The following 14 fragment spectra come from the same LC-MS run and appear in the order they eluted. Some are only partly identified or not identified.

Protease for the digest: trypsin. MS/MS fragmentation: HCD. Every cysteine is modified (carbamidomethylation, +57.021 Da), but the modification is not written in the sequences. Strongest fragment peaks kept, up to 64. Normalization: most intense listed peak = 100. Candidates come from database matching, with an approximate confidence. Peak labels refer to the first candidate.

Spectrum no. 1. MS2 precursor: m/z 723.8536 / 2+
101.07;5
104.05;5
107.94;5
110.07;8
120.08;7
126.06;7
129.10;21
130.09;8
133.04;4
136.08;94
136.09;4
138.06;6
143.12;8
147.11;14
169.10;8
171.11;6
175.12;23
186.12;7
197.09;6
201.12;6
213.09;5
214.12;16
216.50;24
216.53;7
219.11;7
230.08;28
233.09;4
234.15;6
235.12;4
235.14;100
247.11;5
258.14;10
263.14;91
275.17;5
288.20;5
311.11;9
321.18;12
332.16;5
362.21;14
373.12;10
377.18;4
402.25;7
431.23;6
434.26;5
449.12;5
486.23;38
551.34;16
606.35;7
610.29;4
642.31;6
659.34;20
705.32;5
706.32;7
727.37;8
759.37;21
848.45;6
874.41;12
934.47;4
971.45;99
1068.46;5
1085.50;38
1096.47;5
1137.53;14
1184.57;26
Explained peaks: 175.12 = y1 +R, 288.20 = y2 +L, 402.25 = y3 +N, 759.37 = y6 +NNE, 874.41 = y7 +D, 971.45 = y8 +P, 486.23 = y8^2, 1085.50 = y9 +N, 1184.57 = y10 +V, 263.14 = b2 +YV, 362.21 = b3 +V, 1068.46 = y9-17, 235.14 = a2, 186.12 = int VN-28, 213.09 = int PD, 214.12 = int VN, 136.08 = imm. Y
Call: YVVNPDNNENLR
Assignment confidence: high, 99%
PTMs: none | Theoretical neutral mass: 1445.6899 Da | Precursor error: +1.9 ppm | Bonds covered: 8 of 11 | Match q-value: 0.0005 | Order not shown by the fragments: Y1-V2, N7-E9

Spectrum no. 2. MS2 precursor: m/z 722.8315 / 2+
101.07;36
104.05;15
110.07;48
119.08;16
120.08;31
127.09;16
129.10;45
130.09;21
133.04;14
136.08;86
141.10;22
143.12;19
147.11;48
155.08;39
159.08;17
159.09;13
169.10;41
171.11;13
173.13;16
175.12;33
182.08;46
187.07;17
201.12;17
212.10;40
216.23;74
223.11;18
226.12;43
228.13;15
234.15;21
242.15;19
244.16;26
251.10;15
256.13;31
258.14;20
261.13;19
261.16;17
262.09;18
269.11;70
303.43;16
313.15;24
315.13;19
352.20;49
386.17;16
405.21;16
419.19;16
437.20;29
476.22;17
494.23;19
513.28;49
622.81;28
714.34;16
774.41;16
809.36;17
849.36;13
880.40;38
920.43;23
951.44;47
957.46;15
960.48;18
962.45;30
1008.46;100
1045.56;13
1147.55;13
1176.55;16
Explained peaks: 182.08 = y1 +Y, 269.11 = y2 +S, 437.20 = y4 +PA, 494.23 = y5 +G, 352.20 = b3 +TLH, 809.36 = b7, 880.40 = b8 +A, 951.44 = b9 +A, 476.22 = b9^2, 1008.46 = b10 +G, 1176.55 = b12 +PA, 251.10 = y2-18, 419.19 = y4-18, 226.12 = int AGP, 256.13 = int PAS, 313.15 = int GPAS, 104.05 = imm. M, 110.07 = imm. H, 136.08 = imm. Y
Call: TLHPDNMAAGPASY
Assignment confidence: high, 99%
PTMs: none | Theoretical neutral mass: 1443.6453 Da | Precursor error: +2.2 ppm | Bonds covered: 7 of 13 | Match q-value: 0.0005 | Order not shown by the fragments: T1-H3, P4-M7, P11-A12

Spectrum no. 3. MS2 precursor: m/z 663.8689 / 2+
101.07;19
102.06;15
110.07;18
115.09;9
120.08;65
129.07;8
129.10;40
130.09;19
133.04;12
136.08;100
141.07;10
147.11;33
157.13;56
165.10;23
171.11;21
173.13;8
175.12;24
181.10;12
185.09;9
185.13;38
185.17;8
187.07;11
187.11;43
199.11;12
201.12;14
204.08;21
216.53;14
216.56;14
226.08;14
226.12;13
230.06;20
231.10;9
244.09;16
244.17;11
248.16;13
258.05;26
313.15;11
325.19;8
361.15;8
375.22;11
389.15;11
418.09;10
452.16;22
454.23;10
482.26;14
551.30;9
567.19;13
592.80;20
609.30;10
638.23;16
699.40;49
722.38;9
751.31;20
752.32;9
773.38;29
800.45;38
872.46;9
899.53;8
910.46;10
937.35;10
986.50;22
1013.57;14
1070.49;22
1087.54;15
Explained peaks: none
Call: unknown

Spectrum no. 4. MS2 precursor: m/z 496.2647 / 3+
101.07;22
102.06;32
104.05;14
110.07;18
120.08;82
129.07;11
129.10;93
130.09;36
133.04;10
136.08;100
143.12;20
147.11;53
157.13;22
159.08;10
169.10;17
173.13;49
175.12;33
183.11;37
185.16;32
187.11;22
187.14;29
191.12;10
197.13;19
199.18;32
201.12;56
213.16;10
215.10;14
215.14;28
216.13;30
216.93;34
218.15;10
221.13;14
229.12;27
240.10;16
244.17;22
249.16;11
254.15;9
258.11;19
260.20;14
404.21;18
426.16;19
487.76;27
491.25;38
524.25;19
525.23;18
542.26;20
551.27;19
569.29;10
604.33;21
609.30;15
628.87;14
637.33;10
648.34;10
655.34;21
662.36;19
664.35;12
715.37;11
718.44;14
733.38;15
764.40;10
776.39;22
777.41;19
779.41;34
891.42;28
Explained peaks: 404.21 = y3 +KEQ, 491.25 = y4 +S, 604.33 = y5 +L, 733.38 = y6 +E, 542.26 = b5, 655.34 = b6 +I, 129.07 = y1-18, 258.11 = y2-18, 715.37 = y6-18, 240.10 = b2-17, 426.16 = b4-17, 524.25 = b5-18, 525.23 = b5-17, 637.33 = b6-18, 101.07 = a1, 102.06 = imm. E
Call: QQEGVIVELSKEQ
Assignment confidence: fairly high, 90%
Alternative assignments: QQEGVIVEISKEQ [very low, 10%]
These differ only by I and L, which have the same mass.
PTMs: none | Theoretical neutral mass: 1485.7675 Da | Precursor error: +3.2 ppm | Bonds covered: 6 of 12 | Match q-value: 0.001 | Order not shown by the fragments: Q1-V5, K11-Q13

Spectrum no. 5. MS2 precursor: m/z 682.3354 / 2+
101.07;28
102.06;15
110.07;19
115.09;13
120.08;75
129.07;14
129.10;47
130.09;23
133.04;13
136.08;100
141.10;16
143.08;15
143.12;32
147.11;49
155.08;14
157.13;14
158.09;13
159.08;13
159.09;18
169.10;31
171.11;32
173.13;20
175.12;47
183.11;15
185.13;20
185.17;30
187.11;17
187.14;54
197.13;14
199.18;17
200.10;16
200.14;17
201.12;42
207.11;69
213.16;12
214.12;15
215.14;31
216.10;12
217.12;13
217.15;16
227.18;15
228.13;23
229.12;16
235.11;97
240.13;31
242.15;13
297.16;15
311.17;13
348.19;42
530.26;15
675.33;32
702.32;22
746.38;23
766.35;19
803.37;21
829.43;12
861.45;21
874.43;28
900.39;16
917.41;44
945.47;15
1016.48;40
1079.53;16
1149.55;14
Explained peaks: 147.11 = y1 +K, 702.32 = y7, 803.37 = y8 +T, 917.41 = y9 +N, 1016.48 = y10 +V, 235.11 = b2 +AY, 348.19 = b3 +L, 129.10 = y1-18, 130.09 = y1-17, 187.11 = y2-17, 900.39 = y9-17, 207.11 = a2, 216.10 = int GTG, 136.08 = imm. Y, 159.09 = imm. W
Call: AYLVNTGWN[Ammonia-loss]GTGK
Assignment confidence: low, 45%
Alternative assignments: anything else [low, 55%]

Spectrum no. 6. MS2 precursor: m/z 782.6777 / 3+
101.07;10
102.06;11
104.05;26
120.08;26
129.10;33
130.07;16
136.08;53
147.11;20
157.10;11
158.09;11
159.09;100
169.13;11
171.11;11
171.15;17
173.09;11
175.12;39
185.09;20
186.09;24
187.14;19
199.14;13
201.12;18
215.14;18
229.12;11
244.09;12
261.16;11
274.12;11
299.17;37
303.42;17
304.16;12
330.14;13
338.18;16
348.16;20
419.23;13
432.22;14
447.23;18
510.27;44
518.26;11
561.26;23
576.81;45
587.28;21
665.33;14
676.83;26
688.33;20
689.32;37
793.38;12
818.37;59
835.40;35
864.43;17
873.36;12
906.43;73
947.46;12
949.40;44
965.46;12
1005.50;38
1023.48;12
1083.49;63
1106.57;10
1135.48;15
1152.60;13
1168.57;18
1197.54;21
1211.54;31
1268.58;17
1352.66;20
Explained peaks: none
Call: unidentified

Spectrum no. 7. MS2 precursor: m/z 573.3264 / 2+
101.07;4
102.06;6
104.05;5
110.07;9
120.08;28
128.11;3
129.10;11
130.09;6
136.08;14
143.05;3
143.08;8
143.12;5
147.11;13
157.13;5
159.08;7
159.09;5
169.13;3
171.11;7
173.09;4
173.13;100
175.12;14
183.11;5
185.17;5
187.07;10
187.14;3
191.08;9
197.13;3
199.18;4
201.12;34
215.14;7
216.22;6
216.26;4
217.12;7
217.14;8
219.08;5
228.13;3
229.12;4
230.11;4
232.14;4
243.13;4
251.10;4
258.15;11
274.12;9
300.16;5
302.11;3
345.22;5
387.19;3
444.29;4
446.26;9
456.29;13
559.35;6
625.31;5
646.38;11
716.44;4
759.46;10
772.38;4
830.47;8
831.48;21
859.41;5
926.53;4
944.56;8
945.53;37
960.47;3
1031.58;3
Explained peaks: 147.11 = y1 +K, 646.38 = y5, 759.46 = y6 +L, 945.53 = y8 +GE, 201.12 = b2 +VT, 258.15 = b3 +G, 387.19 = b4 +E, 129.10 = y1-18, 130.09 = y1-17, 183.11 = b2-18, 173.13 = a2, 300.16 = int GEL, 102.06 = imm. E
Call: VTGELEKLEK
Assignment confidence: low, 55%
Alternative assignments: anything else [low, 45%]

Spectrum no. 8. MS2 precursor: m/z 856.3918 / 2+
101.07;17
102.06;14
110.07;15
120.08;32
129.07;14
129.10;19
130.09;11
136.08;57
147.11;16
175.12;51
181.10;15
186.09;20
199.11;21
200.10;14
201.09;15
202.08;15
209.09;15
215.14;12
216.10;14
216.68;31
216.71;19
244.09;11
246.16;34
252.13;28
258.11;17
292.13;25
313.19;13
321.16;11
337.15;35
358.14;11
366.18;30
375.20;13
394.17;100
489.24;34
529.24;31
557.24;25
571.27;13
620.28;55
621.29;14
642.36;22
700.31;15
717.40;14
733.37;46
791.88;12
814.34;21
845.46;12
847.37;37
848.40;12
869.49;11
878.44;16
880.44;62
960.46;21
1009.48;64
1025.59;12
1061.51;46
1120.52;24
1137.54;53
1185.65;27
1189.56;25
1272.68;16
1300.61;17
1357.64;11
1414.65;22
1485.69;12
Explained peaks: none
Call: not identified

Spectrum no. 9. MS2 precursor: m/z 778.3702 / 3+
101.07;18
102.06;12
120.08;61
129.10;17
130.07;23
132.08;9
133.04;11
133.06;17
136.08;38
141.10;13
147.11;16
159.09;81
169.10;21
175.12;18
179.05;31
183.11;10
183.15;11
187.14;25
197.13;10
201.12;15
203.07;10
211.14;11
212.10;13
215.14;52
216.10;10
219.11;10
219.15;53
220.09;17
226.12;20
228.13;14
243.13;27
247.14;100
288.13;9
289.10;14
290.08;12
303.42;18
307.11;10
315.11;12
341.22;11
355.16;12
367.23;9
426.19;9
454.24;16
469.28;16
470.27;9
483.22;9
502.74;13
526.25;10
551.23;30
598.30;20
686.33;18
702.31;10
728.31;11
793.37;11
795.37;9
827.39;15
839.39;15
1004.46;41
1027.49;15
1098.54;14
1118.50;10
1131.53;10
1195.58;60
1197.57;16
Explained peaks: 179.05 = y1 +C, 307.11 = y2 +Q, 551.23 = y4 +PF, 793.37 = y6 +NK, 1004.46 = y8 +PN, 502.74 = y8^2, 1118.50 = y9 +N, 243.13 = b2 +IE, 686.33 = b7, 289.10 = y2-18, 290.08 = y2-17, 1197.57 = b11-18, 215.14 = a2, 228.13 = int GGL, 341.22 = int GGLI, 454.24 = int PNNK, 101.07 = imm. Q, 102.06 = imm. E, 120.08 = imm. F, 133.04 = imm. C(cam), 159.09 = imm. W
Call: IESEGGLIETWNPNNKPFQC
Assignment confidence: fairly high, 90%
PTMs: only the fixed ones | Theoretical neutral mass: 2332.0794 Da | Precursor error: +4.0 ppm | Bonds covered: 8 of 19 | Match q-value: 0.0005 | Order not shown by the fragments: I1-E2, S3-L7, I8-W11, P13-N14, N15-K16, P17-F18

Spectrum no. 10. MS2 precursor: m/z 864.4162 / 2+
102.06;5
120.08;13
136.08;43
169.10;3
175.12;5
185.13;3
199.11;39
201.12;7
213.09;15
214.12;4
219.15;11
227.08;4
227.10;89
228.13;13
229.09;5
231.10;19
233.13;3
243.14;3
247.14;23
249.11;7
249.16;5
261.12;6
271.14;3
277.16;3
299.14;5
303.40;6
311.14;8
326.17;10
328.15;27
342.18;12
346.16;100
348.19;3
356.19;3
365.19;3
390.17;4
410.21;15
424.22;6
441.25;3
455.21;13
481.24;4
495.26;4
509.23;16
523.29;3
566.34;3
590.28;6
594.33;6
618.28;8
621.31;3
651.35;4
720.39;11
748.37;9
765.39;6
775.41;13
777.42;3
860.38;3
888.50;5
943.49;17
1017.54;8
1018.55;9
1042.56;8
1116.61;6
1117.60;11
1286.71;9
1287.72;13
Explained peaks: 249.11 = y2 +ET, 346.16 = y3 +P, 509.23 = y4 +Y, 247.14 = b2 +VF, 410.21 = b3 +Y, 523.29 = b4 +L, 594.33 = b5 +A, 651.35 = b6 +G, 765.39 = b7 +N, 102.06 = y1-18, 231.10 = y2-18, 328.15 = y3-18, 748.37 = b7-17, 219.15 = a2, 566.34 = a5, 185.13 = int LA, 199.11 = int PE-28, 213.09 = int PD, 227.10 = int PE, 233.13 = int YP-28, 243.14 = int IE, 249.16 = int YL-28, 261.12 = int YP, 277.16 = int YL, 311.14 = int FY, 326.17 = int PDI, 348.19 = int YLA, 356.19 = int LAGN, 390.17 = int EYP, 424.22 = int FYL, 455.21 = int PDIE, 495.26 = int FYLA, 618.28 = int PDIEY, 120.08 = imm. F, 136.08 = imm. Y
Call: VFYLAGNPDIEYPET
Assignment confidence: high, 99%
PTMs: none | Theoretical neutral mass: 1726.8090 Da | Precursor error: +5.1 ppm | Bonds covered: 9 of 14 | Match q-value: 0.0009 | Order not shown by the fragments: V1-F2, P8-E11, E14-T15

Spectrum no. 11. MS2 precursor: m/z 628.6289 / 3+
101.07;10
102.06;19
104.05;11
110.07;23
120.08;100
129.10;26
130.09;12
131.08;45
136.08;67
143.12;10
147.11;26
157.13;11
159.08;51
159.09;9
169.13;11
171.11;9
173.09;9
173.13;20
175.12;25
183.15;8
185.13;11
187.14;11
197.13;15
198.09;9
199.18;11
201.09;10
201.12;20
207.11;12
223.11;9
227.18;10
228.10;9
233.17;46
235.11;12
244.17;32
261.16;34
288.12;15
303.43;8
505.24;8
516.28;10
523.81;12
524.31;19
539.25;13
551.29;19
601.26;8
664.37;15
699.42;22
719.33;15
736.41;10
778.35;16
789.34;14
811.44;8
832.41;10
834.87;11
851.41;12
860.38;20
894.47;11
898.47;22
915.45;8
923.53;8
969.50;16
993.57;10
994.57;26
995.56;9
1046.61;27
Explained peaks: none
Call: no confident match

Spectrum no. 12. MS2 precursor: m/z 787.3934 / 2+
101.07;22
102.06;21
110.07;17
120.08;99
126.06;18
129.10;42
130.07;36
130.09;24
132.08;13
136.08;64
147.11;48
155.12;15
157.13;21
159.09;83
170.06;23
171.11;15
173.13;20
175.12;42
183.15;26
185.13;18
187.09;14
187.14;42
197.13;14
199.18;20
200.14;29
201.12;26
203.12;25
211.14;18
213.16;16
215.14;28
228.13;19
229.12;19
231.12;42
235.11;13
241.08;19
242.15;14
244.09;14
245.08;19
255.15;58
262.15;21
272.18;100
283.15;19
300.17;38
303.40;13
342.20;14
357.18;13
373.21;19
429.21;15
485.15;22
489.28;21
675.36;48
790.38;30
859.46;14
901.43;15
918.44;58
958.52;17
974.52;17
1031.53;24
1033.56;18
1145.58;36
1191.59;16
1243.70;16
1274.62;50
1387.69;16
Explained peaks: none
Call: none found

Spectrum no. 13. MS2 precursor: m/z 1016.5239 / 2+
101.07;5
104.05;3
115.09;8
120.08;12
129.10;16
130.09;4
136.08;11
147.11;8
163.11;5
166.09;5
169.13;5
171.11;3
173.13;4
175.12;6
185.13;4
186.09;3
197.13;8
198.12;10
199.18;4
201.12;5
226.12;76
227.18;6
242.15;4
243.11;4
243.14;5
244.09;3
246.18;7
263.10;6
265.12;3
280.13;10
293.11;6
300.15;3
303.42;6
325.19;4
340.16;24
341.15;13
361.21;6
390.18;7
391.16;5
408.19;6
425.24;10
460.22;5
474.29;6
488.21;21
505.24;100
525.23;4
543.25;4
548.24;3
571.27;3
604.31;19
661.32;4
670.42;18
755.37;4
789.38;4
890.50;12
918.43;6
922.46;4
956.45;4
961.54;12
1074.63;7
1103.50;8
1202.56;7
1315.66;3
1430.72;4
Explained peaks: 166.09 = y1 +F, 280.13 = y2 +N, 408.19 = y3 +Q, 505.24 = y4 +P, 604.31 = y5 +V, 548.24 = b5, 661.32 = b6 +L, 789.38 = b7 +Q, 918.43 = b8 +E, 1103.50 = b10 +GQ, 1202.56 = b11 +V, 1315.66 = b12 +L, 263.10 = y2-17, 390.18 = y3-18, 391.16 = y3-17, 488.21 = y4-17, 300.15 = int GEL, 325.19 = int VPQ, 340.16 = int PQN, 101.07 = imm. Q, 120.08 = imm. F
Call: VFDGELQEGQVLIVPQNF
Assignment confidence: high, 99%
PTMs: none | Theoretical neutral mass: 2031.0313 Da | Precursor error: +1.0 ppm | Bonds covered: 12 of 17 | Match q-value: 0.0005 | Order not shown by the fragments: V1-E5, G9-Q10

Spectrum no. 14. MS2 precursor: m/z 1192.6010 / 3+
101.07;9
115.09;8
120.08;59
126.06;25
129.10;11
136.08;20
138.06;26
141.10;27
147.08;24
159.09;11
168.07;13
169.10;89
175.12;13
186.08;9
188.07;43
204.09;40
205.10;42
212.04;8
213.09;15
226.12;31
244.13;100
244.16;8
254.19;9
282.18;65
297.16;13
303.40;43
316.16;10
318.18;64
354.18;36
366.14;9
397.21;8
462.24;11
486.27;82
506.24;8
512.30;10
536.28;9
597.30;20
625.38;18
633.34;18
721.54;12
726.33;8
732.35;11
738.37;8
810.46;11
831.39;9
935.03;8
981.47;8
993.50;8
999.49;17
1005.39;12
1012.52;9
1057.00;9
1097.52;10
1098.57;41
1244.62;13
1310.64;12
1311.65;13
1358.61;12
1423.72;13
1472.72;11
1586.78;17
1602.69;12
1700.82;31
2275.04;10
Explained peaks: 205.10 = y1 +W, 318.18 = y2 +L, 486.27 = y4 +PA, 633.34 = y5 +F, 512.30 = b4, 625.38 = b5 +I, 810.46 = b7 +GQ, 1098.57 = b10 +NSS, 1310.64 = b12 +PD, 1423.72 = b13 +I, 1586.78 = b14 +Y, 1700.82 = b15 +N, 282.18 = int PAL, 297.16 = int PQA, 354.18 = int PQAG, 101.07 = imm. Q, 120.08 = imm. F, 136.08 = imm. Y, 159.09 = imm. W, 1311.65 = b12 isotope
Call: LRQNIGQNSSPDIYNPQAGSITTATSLDFPALW
Assignment confidence: fairly high, 90%
PTMs: none | Theoretical neutral mass: 3574.7692 Da | Precursor error: +3.3 ppm | Bonds covered: 12 of 32 | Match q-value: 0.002 | Order not shown by the fragments: L1-N4, G6-Q7, N8-S10, P11-D12, P16-D28, P30-A31